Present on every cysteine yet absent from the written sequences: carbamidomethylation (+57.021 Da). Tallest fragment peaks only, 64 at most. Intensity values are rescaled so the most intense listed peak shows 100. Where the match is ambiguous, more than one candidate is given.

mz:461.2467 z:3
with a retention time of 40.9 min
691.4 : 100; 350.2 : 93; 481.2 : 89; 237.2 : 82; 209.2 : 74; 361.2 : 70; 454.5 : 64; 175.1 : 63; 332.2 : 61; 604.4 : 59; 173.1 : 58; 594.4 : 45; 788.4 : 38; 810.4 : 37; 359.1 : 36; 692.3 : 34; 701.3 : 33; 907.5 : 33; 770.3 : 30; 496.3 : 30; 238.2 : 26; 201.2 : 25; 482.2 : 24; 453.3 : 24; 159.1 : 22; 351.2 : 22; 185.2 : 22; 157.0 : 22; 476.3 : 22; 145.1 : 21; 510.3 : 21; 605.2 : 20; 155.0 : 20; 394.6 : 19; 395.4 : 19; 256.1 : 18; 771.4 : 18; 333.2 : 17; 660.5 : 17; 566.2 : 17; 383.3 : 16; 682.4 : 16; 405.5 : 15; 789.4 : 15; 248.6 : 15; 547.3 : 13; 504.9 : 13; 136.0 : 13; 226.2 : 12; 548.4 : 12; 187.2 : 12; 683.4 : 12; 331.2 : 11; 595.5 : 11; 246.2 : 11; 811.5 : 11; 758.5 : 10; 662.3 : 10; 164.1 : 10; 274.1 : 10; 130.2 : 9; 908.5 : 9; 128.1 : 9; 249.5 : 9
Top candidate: HVIMLPSGADSVR (confidence 0.99)
Modifications: none
Intensity explained: 51%
Cleavages seen: 8 of 12
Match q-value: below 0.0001
From protein: L-lysine-epsilon aminotransferase (lat, I7FH82)
Position in protein: 416-428
Taxon: Mycolicibacterium smegmatis
Precursor neutral mass: 1380.718 Da
Explained peaks:
ion	m/z
y1	175.1
a2	209.2
b2	237.2
y2 or y5^2	274.1
b3-18	332.2
b3	350.2
b3 isotope	351.2
y3	361.2
y8^2	394.6
a4	453.3
y4	476.3
b4	481.2
b4 isotope	482.2
y5	547.3
b5	594.4
b5 isotope	595.5
y6 or b12^2	604.4
y7 or b6	691.4
y8	788.4
y8 isotope	789.4

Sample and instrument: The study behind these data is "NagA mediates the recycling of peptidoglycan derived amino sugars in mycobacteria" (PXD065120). Sample organism: Mycolicibacterium smegmatis. Sample conditions: material: whole cells; medium: Middlebrook 7H9; time: mid-exponential phase (OD600 0.8); genotype: nagA deletion mutant. Digestion: trypsin. The data come from Orbitrap Fusion. Fragment m/z values are accurate only to about 0.5.